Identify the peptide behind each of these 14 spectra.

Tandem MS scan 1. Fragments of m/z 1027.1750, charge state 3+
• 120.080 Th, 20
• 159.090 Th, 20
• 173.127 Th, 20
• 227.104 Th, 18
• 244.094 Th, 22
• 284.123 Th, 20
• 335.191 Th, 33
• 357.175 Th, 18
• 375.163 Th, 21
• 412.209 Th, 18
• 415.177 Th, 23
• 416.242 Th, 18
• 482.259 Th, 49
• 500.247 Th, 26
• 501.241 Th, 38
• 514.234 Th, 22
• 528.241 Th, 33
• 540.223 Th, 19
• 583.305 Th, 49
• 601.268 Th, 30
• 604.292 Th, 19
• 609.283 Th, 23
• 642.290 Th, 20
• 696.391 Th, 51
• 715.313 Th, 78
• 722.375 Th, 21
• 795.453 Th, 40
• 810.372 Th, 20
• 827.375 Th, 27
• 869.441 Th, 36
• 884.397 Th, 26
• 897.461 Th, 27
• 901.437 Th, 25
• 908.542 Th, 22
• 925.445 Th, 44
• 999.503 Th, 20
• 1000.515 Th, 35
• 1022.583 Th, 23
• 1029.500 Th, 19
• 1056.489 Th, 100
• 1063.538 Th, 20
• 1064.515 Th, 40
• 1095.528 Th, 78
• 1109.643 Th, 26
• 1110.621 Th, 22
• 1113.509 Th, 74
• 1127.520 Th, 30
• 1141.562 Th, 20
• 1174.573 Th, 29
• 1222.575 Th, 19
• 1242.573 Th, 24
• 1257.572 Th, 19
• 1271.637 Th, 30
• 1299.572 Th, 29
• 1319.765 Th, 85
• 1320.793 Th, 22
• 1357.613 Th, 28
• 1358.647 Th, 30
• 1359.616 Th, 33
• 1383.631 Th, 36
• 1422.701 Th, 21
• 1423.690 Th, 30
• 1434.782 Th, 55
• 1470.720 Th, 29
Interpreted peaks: y3 +STK 335.191, y4 +F 482.259, y5 +T 583.305, y6 +L 696.391, y7 +V 795.453, y8 +L 908.542, y9 +N 1022.583, y12 +PLS 1319.765, y13 +D 1434.782, b4 601.268, b5 +N 715.313, b7 +PL 925.445, b8 +M 1056.489, b9 +G 1113.509, int(EN) 244.094, int(ADP) 284.123, Imm-F 120.080, Imm-W 159.090
Putative IDs:
1. ERWENPLMGWSSTADPLSNLVLTFSTK (very high)
Neutral mass: 3078.503 Da
Order not fixed by the main ion series: E1-E4, P6-L7, W10-A14, P16-S18, S25-K27

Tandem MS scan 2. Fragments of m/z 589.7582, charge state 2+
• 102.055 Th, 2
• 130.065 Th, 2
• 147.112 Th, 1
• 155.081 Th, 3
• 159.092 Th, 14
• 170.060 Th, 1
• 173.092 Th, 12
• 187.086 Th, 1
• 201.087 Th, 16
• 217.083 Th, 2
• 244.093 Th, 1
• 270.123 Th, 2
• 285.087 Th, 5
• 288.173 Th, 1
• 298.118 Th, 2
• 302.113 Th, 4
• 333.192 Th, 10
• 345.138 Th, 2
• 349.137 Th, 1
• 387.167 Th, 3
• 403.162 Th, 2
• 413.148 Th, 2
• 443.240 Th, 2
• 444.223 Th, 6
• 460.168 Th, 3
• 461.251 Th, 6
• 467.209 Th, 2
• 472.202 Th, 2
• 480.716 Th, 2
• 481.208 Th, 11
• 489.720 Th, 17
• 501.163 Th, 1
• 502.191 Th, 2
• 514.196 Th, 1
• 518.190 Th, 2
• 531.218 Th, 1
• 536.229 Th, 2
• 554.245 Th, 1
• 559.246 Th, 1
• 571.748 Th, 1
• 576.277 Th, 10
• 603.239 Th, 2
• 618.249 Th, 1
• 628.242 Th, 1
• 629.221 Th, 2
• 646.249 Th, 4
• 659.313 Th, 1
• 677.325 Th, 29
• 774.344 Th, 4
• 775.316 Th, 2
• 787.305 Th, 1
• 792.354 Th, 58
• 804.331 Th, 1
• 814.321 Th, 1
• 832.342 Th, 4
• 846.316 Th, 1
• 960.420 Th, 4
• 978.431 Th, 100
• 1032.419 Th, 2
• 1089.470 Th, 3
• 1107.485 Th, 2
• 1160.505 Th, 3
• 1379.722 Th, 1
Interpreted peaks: y1 +K 147.112, y2 +W 333.192, y3 +Q 461.251, y4 +D 576.277, y5 +T 677.325, y6 +D 792.354, y7 +W 978.431, y7++ 489.720, y8 +E 1107.485, y8++ 554.245, b2 +AE 201.087, b3 +W 387.167, b4 +D 502.191, b5 +T 603.239, b7 +DQ 846.316, b8 +W 1032.419, y3-H2O 443.240, y3-NH3 444.223, y4-NH3 559.246, y5-H2O 659.313, y6-H2O 774.344, y6-NH3 775.316, y7-H2O 960.420, y7-H2O++ 480.716, y7-NH3++ 481.208, y8-H2O 1089.470, a2 173.092, int(DT) 217.083, int(DQ) 244.093, int(WD) 302.113, int(TDQ) 345.138, int(WDT) 403.162, int(DTDQ) 460.168, int(WDTD) 518.190, int(TDQW) 531.218, Imm-E 102.055, Imm-W 159.092
Putative IDs:
1. AEWDTDQWK (very high)
Neutral mass: 1177.502 Da
Order not fixed by the main ion series: none

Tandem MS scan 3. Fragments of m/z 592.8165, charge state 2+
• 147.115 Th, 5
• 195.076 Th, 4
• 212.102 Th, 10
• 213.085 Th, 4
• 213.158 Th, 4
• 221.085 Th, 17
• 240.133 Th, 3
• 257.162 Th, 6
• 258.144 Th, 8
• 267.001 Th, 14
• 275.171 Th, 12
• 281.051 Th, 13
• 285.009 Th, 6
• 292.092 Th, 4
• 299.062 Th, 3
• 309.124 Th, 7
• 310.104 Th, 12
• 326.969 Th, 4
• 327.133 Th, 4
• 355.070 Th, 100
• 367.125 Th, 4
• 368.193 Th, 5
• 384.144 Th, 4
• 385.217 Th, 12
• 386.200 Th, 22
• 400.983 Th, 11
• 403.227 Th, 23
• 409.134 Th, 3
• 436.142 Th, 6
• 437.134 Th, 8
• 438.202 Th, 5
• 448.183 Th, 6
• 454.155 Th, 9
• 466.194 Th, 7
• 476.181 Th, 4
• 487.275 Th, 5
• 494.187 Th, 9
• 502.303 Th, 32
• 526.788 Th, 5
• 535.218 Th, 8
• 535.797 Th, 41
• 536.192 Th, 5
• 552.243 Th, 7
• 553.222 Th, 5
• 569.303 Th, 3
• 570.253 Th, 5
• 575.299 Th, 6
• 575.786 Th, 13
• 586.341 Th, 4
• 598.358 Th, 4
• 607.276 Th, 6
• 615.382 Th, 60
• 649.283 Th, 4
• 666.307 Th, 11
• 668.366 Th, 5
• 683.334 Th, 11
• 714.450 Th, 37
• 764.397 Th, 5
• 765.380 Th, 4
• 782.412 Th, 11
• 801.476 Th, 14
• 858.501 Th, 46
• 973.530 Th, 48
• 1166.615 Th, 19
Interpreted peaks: y1 +K 147.115, y2 +Q 275.171, y3 +Q 403.227, y4 +V 502.303, y5 +L 615.382, y6 +V 714.450, y7 +S 801.476, y8 +G 858.501, y9 +D 973.530, y9++ 487.275, y10++ +P 535.797, b2 +NP 212.102, b3 +D 327.133, b4 +G 384.144, b6 +SV 570.253, b7 +L 683.334, b8 +V 782.412, y2-H2O 257.162, y2-NH3 258.144, y3-H2O 385.217, y3-NH3 386.200, y5-NH3 598.358, y10-H2O++ 526.788, b2-NH3 195.076, b3-H2O 309.124, b3-NH3 310.104, b4-NH3 367.125, b5-NH3 454.155, b6-H2O 552.243, b6-NH3 553.222, b7-NH3 666.307, b8-H2O 764.397, b8-NH3 765.380, int(PD) 213.085, int(VL) 213.158
Putative IDs:
1. NPDGSVLVQQK (very high)
Neutral mass: 1183.618 Da
Order not fixed by the main ion series: none

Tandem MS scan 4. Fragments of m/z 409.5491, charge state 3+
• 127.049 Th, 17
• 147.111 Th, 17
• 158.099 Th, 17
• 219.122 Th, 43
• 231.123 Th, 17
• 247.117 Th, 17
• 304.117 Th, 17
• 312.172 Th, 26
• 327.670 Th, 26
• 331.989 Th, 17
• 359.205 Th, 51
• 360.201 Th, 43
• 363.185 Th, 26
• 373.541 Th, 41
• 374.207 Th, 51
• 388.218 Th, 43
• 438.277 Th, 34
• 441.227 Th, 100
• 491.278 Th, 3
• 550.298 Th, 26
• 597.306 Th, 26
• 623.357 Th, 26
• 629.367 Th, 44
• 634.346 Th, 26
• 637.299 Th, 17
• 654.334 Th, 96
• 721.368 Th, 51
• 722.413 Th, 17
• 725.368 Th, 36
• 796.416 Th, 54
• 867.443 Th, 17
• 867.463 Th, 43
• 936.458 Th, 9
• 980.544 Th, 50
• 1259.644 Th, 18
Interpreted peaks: y2 +HR 312.172, y3 +E 441.227, y5 +GV 597.306, y6 +G 654.334, y6++ 327.670, y7 +A 725.368, y7++ 363.185, y8 +A 796.416, y9 +A 867.443, y10 +L 980.544, b3 +M(+15.99)VL 360.201, y6-NH3 637.299, b8-CH4SO 623.357, precursor-CH4SO+++ 388.218
Putative IDs:
1. M(+15.99)VLAAAGGVEHR (very high)
Neutral mass: 1225.625 Da
Order not fixed by the main ion series: M1-V2, G8-V9, H11-R12

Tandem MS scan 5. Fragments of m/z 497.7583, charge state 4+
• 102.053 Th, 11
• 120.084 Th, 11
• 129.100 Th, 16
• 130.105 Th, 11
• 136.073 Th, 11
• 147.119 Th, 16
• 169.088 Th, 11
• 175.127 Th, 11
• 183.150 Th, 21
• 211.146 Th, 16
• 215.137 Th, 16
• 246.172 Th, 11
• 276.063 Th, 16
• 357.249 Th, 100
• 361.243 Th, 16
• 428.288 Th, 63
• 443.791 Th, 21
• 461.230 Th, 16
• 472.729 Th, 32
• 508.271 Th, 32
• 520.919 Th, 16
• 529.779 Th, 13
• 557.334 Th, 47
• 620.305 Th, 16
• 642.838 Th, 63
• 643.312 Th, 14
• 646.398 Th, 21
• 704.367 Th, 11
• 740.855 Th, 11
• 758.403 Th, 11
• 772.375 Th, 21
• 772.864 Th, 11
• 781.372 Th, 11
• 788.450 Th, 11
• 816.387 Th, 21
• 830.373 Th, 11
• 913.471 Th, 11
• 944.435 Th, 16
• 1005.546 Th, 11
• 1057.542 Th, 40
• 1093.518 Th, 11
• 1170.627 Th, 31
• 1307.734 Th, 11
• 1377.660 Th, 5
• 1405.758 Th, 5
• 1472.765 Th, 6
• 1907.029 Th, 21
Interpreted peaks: y3 +PLK 357.249, y4 +A 428.288, y5 +E 557.334, y6 +M(+15.99) 704.367, b8 944.435, b8++ 472.729, b9 +L 1057.542, b10 +L 1170.627, b11++ +N 642.838, b13+++ +M(+15.99)E 520.919, b14++ +A 816.387, y8-H2O 913.471, int(PL-CO) 183.150, int(PL) 211.146, Imm-Y 136.073
Putative IDs:
1. KETYVGHELLNM(+15.99)EAPLK (high)
Neutral mass: 1987.004 Da
Order not fixed by the main ion series: K1-E8, P15-K17

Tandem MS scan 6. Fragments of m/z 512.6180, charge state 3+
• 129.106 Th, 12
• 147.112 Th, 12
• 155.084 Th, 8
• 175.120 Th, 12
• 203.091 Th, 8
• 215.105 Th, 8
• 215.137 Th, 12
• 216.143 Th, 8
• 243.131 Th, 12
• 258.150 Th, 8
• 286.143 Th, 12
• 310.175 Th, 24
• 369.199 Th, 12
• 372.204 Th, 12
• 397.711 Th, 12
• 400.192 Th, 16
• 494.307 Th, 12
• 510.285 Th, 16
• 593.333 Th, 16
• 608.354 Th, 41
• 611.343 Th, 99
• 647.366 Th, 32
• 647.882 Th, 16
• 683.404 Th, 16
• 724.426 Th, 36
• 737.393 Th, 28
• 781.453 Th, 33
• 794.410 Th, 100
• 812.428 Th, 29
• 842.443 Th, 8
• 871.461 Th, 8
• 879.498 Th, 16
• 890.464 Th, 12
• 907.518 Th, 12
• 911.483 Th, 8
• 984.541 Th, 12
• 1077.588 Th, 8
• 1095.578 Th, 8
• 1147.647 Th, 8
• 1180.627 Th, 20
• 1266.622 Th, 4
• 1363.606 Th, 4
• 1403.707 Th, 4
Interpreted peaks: y1 +K 147.112, y2 +Y 310.175, y4 +SL 510.285, y5 +T 611.343, y6 +I 724.426, y7 +G 781.453, y10 +RNE 1180.627, y11++ +I 647.366, b2 +EL 243.131, b7 812.428, y5-H2O 593.333, b4-H2O 494.307, b5-H2O 608.354, b6-H2O 737.393, b6-H2O++ 369.199, b7-H2O 794.410, b7-H2O++ 397.711, b10-H2O 1095.578, a2 215.137, int(RNE) 400.192
Putative IDs:
1. ELIRNEGITSLYK (very high)
Neutral mass: 1534.832 Da
Order not fixed by the main ion series: E1-L2, R4-E6, S10-L11

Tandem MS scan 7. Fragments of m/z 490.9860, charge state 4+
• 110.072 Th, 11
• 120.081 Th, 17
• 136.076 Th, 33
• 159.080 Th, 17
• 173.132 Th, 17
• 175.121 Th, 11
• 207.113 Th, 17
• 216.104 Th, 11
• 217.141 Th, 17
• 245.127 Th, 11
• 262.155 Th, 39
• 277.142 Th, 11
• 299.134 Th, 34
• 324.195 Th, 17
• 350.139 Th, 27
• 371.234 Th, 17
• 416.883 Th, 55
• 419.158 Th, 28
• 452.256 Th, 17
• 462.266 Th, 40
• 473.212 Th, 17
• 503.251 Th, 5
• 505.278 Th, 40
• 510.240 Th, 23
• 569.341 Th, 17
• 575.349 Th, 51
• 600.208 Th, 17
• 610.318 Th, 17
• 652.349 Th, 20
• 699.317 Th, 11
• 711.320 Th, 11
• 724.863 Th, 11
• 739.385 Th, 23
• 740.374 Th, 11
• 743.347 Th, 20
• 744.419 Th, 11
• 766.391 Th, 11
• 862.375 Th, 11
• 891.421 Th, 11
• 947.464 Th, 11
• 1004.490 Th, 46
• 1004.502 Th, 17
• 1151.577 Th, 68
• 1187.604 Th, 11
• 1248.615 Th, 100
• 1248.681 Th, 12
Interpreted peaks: y1 +R 175.121, y2 +S 262.155, y4 +KD 505.278, y5 +F 652.349, y6 +S 739.385, y8 +AH 947.464, y9 +G 1004.490, y10 +F 1151.577, y11 +P 1248.615, y11+++ 416.883, y13++ +SL 724.863, y2-NH3 245.127, a2 299.134, int(YGE) 350.139, Imm-H 110.072, Imm-F 120.081, Imm-Y 136.076
Putative IDs:
1. YYGESLPFGAHSFKDSR (very high)
Neutral mass: 1959.915 Da
Order not fixed by the main ion series: Y1-E4, S5-L6, A10-H11, K14-D15

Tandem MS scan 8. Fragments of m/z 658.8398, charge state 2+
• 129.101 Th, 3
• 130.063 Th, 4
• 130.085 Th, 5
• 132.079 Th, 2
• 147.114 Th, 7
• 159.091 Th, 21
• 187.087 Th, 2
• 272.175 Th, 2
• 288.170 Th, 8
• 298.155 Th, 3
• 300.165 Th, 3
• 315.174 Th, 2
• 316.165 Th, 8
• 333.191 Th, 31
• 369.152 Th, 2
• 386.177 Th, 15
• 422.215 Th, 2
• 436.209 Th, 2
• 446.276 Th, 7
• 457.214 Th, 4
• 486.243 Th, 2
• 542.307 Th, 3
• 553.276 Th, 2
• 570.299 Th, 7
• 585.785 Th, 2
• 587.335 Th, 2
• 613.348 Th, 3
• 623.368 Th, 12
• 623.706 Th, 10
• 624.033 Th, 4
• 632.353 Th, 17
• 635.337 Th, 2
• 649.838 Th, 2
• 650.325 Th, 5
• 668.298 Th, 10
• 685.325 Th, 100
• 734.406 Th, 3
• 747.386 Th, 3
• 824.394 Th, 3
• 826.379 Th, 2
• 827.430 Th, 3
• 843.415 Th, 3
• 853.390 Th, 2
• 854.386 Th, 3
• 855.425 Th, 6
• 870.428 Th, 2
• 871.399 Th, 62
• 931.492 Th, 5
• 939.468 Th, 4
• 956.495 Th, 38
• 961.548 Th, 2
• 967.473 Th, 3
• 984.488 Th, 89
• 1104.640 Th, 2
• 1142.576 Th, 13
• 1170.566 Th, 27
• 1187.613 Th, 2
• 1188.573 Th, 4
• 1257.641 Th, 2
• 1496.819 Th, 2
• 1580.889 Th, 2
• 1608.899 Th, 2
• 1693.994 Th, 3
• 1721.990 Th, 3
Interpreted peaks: y1 +K 147.114, y2 +W 333.191, y3 +L 446.276, y4 +W 632.353, y5 +D 747.386, y7 +AL 931.492, b3 +RND 386.177, b4 +A 457.214, b5 +L 570.299, b6 +D 685.325, b7 +W 871.399, b7++ 436.209, b8 +L 984.488, b9 +W 1170.566, b9++ 585.785, y1-H2O 129.101, y1-NH3 130.085, y2-NH3 316.165, b3-NH3 369.152, b5-NH3 553.276, b6-NH3 668.298, b7-H2O 853.390, b7-NH3 854.386, a5 542.307, a8 956.495, a9 1142.576, precursor-H2O++ 649.838, precursor-NH3++ 650.325, Imm-W 159.091
Putative IDs:
1. RNDALDWLWK (very high)
Neutral mass: 1315.665 Da
Order not fixed by the main ion series: R1-D3

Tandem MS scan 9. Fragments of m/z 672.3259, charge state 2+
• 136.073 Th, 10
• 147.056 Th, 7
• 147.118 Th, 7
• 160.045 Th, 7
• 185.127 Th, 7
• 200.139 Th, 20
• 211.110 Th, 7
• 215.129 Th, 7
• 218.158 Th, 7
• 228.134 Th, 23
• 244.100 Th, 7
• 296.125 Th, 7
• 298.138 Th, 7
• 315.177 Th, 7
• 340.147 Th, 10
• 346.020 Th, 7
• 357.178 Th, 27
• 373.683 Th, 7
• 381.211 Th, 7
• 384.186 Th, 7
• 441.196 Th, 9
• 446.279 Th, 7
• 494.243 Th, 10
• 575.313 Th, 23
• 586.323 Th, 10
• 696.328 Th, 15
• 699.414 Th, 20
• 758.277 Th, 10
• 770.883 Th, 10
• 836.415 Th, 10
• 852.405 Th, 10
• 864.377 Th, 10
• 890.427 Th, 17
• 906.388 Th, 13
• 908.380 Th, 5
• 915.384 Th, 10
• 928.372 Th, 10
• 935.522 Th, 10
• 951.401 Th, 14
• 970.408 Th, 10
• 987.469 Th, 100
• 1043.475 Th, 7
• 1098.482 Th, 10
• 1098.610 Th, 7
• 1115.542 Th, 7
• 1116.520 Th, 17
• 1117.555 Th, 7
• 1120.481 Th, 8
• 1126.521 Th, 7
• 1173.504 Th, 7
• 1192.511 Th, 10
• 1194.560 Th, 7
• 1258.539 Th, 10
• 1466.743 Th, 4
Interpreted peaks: y4 446.279, y5 +E 575.313, y8 +GEE 890.427, y9 +P 987.469, y9++ 494.243, y10 +E 1116.520, b2 +NL 228.134, b3 +E 357.178, y3-H2O 315.177, b2-NH3 211.110, b3-NH3 340.147, a2 200.139
Putative IDs:
1. NLEPGEEELASR (high)
Neutral mass: 1342.637 Da
Order not fixed by the main ion series: N1-L2, G5-E7, L9-R12

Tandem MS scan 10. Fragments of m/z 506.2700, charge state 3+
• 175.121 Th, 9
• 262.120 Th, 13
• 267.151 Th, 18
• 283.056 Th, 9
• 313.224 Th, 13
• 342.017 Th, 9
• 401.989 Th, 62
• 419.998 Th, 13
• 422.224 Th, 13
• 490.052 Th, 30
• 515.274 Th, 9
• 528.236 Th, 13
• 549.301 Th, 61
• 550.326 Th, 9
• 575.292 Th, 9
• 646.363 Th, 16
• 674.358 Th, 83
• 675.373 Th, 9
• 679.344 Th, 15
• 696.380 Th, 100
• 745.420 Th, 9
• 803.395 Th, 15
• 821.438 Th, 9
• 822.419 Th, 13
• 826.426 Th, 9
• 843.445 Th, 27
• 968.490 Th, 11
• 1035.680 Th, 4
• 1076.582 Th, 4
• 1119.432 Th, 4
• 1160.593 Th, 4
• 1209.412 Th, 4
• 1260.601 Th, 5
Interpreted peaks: y1 +R 175.121, y5 696.380, y6 +F 843.445, y6++ 422.224, y8++ +SV 515.274, y9 +M 1160.593, b5 575.292, b6 +V 674.358, b7 +F 821.438, b8 +F 968.490, y5-NH3 679.344, y6-NH3 826.426, a6 646.363, int(FN) 262.120
Putative IDs:
1. KDLMSVFFNFIR (very high)
Neutral mass: 1515.788 Da
Order not fixed by the main ion series: K1-L3, N9-I11

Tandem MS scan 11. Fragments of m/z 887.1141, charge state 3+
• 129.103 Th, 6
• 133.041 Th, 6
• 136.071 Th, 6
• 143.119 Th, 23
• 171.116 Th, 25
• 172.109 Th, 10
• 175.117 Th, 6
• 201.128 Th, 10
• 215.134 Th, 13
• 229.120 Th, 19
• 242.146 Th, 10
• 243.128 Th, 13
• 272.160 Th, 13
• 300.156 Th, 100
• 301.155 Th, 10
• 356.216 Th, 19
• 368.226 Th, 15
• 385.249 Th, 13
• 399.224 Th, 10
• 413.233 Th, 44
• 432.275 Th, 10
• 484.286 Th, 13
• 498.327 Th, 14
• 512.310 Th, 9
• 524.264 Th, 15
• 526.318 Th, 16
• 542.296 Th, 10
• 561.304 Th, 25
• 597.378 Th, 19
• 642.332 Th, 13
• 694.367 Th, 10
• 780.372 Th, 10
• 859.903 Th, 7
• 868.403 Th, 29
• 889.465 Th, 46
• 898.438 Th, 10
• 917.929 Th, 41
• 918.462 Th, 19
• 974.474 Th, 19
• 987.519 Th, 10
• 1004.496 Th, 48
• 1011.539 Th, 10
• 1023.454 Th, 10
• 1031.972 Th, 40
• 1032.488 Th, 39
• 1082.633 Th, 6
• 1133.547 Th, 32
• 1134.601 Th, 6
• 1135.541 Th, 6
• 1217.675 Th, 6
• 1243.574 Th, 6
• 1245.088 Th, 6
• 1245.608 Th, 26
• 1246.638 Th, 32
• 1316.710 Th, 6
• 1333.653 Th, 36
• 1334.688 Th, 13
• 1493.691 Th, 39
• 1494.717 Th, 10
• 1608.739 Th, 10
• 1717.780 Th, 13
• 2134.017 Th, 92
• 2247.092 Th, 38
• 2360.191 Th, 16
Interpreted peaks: y1 +R 175.117, y4 +EKE 561.304, y7 +SQI 889.465, y8 +D 1004.496, y9 +E 1133.547, y10 +L 1246.638, y11 +S 1333.653, y12 +C(+57.02) 1493.691, y14++ +QN 868.403, y15++ +V 917.929, y16++ +I 974.474, y17++ +D 1031.972, y18 +A 2134.017, y19 +L 2247.092, y20 +L 2360.191, b2 +AV 171.116, b3 +E 300.156, b4 +L 413.233, b5 +L 526.318, y14-H2O 1717.780, y14-NH3++ 859.903, b7-H2O 694.367, a2 143.119, a3 272.160, a5 498.327, int(VE) 229.120, int(ELL) 356.216, int(ADIV) 399.224
Putative IDs:
1. AVELLADIVQNC(+57.02)SLEDSQIEKER (very high)
Neutral mass: 2658.320 Da
Order not fixed by the main ion series: A1-V2, Q10-N11, S17-I19, E20-E22

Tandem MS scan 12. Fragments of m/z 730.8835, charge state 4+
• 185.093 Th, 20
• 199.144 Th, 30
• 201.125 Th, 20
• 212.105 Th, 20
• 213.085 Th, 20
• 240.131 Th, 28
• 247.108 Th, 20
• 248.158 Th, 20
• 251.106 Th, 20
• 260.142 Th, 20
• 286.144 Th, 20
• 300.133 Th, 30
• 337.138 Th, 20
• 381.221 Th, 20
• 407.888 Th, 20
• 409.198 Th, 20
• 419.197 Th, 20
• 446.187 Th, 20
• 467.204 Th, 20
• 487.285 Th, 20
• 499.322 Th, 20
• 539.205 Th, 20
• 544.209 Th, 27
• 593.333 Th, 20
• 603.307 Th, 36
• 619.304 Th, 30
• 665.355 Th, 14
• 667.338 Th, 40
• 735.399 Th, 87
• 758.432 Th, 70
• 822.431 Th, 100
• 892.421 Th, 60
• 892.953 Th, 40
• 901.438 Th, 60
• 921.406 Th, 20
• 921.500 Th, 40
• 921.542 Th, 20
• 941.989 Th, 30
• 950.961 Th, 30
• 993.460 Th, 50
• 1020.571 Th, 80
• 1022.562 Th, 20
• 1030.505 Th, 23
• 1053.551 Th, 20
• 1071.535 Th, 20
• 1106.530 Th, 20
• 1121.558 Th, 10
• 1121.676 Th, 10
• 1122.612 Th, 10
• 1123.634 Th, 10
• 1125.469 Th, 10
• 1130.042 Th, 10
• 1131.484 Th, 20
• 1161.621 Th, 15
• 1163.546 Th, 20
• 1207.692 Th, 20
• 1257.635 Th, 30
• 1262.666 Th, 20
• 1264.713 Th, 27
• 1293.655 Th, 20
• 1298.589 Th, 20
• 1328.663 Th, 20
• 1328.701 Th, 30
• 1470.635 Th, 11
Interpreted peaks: y2 +TK 248.158, y7 735.399, y8 +S 822.431, y9 +V 921.500, y10 +V 1020.571, b9 1030.505, b11 +NL 1257.635, b12 +A 1328.701, b17++ 901.438, b18++ +V 950.961, b19+++ +V 667.338, y4-NH3++ 201.125, y8-CH4SO 758.432, b2-H2O 240.131, b17-H2O++ 892.421, b26-NH3++ 1328.663
Putative IDs:
1. EKTGPM(+15.99)KEINLAPDSSSVVVSGLM(+15.99)VATK (high)
Neutral mass: 2919.505 Da
Order not fixed by the main ion series: E1-I9, N10-L11, P13-S17, G22-A26, T27-K28

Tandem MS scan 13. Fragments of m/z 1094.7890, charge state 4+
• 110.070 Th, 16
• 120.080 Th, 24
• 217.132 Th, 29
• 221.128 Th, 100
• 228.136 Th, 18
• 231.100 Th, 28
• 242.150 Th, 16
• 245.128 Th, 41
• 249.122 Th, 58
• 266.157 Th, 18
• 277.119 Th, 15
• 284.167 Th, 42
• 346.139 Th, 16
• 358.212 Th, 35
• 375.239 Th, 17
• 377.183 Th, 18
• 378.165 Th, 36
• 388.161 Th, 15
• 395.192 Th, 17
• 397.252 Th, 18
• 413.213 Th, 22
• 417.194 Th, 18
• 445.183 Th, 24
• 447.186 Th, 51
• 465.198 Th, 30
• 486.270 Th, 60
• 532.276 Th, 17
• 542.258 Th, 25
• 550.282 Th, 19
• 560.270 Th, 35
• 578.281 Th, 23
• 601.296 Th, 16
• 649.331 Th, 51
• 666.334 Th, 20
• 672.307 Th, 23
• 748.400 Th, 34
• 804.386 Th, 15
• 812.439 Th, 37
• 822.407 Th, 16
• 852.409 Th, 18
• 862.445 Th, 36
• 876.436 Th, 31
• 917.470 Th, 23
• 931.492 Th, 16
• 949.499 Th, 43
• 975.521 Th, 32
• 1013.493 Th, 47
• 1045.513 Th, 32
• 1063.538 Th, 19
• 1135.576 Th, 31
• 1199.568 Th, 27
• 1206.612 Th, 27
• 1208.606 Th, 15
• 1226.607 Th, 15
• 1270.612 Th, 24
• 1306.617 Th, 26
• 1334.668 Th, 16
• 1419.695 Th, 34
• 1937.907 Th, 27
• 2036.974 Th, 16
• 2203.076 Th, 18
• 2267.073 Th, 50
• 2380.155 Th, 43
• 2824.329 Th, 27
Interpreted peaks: y2 +HK 284.167, y3 +L 397.252, y7 876.436, y8 +H 1013.493, y9 +W 1199.568, y10 +A 1270.612, y14++ 852.409, y16 +SF 1937.907, y17 +V 2036.974, y19 +TE 2267.073, y20 +I 2380.155, y24 2824.329, b2 +TF 249.122, b3 +E 378.165, b4 +S 465.198, b5 +L 578.281, b7 +PF 822.407, b9 +LQ 1063.538, b10 +Y 1226.607, y7-CH4SO 812.439, y8-CH4SO 949.499, y9-CH4SO 1135.576, y10-CH4SO 1206.612, y11-CH4SO 1334.668, y19-CH4SO 2203.076, b4-H2O 447.186, b5-H2O 560.270, b7-H2O 804.386, b8-H2O 917.470, b10-H2O 1208.606, a2 221.128, a5 550.282, int(PF-CO) 217.132, int(NL) 228.136, int(LQ) 242.150, int(PF) 245.128, int(FE) 277.119, int(LPF) 358.212, int(YVN) 377.183, int(NLGC(+57.02)) 445.183, int(PFLQ) 486.270, int(PFLQY) 649.331, int(PFLQYV) 748.400, Imm-H 110.070, Imm-F 120.080
Putative IDs:
1. TFESLPFLQYVNLGC(+57.02)NLITEVSFGTFQAWHGM(+15.99)QFLHK (very high)
Neutral mass: 4375.127 Da
Order not fixed by the main ion series: T1-F2, P6-F7, L8-Q9, V11-L13, G14-L17, T19-E20, S22-F23, G24-Q27, G31-F34, H36-K37

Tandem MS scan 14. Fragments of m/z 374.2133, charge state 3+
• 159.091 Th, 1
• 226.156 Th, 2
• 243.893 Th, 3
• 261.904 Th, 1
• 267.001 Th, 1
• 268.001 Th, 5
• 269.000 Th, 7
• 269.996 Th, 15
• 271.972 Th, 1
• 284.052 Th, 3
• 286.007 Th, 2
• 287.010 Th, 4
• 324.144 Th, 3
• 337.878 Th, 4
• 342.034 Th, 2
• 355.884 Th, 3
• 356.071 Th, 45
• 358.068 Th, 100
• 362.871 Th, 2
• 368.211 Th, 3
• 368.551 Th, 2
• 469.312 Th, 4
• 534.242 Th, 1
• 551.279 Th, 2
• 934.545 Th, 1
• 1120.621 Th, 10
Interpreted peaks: y4 469.312, y9 934.545, b2 +WH 324.144, b5 +LGG 551.279, y2-H2O 226.156, precursor-H2O+++ 368.211, precursor 1120.621, Imm-W 159.091
Putative IDs:
1. WHLGGTPKPK (high)
Neutral mass: 1119.618 Da
Order not fixed by the main ion series: L3-G5, P7-K10

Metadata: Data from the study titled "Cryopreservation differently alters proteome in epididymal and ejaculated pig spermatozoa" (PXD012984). Organism: Sus scrofa domesticus. Experimental condition: material: spermatozoa. Proteolytic enzyme: trypsin. Source instrument: TripleTOF 5600.